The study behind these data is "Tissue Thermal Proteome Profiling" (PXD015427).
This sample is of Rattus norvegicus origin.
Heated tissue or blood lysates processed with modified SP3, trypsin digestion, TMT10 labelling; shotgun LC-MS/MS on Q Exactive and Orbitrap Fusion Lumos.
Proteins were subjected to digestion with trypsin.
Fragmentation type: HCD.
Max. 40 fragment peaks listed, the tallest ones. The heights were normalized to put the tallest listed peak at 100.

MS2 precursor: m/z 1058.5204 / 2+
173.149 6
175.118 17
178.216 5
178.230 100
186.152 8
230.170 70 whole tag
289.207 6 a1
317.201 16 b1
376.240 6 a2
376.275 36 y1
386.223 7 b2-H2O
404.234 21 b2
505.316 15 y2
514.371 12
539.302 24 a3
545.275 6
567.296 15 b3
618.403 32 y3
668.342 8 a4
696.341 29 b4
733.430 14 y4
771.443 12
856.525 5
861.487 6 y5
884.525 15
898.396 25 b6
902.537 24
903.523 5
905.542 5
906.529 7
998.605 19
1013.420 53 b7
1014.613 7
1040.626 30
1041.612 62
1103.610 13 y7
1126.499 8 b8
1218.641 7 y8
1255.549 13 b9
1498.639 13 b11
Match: (tmt)-SSYESDDLEQDLEK(tmt)
Probability correct: 0.99
Not ruled out: nothing close
Modifications: a TMT 6/10/11-plex tag on the N-terminus and a TMT 6/10/11-plex tag on K14
Chemical formula: C84[13C]8H144N18[15N]2O36
Monoisotopic mass: 2115.0261 Da
Bond coverage: 12 of 13
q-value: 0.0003
Species: Rattus norvegicus